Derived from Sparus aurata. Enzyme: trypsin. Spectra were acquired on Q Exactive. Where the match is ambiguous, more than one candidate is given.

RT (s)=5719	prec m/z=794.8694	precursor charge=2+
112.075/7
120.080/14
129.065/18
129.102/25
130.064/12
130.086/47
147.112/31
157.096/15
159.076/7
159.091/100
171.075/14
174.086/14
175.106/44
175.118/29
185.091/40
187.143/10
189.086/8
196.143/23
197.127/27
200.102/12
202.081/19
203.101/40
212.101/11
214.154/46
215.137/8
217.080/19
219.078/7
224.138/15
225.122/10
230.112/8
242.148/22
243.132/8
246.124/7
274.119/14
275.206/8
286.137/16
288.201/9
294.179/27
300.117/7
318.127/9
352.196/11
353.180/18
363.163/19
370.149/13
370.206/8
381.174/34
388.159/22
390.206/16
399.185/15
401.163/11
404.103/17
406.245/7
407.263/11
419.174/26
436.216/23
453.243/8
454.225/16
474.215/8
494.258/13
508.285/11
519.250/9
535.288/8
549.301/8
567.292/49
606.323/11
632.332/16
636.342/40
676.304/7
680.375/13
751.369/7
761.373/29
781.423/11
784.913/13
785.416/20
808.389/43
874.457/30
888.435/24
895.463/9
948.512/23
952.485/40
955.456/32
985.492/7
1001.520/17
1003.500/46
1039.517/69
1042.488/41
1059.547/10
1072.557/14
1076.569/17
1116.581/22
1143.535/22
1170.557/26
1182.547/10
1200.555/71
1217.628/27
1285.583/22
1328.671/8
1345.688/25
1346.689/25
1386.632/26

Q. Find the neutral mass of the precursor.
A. 1587.724 Da, from (m/z − 1.00728) × 2.

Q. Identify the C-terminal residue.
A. K (lysine).

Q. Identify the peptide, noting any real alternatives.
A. TTTDMSGNTIC(+57.02)LFK
Est. probability: 0.99

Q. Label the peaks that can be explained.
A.
- 147.11: y1
- 294.18: y2
- 407.26: y3
- 567.29: y4
- 680.38: y5
- 781.42: y6
- 895.46: y7
- 952.49: y8
- 1039.52: y9
- 1170.56: y10
- 1285.58: y11
- 1386.63: y12
- 203.10: b2
- 419.17: b4
- 129.10: y1-H2O
- 130.09: y1-NH3
- 185.09: b2-H2O
- 286.14: b3-H2O
- 401.16: b4-H2O
- 175.11: a2
- 300.12: int. TTD-H2O
- 318.13: int. TTD
- 120.08: imm F
Likely interfering peptide: QIQTLEIELESQR/2 at m/z 793.92, with y1 175.12, b2 242.15, b3 370.21, y3 390.21, y4 519.25, y5 632.33, y6 761.37, y7 874.46, y8 1003.50, y9 1116.58, y10 1217.63, y11 1345.69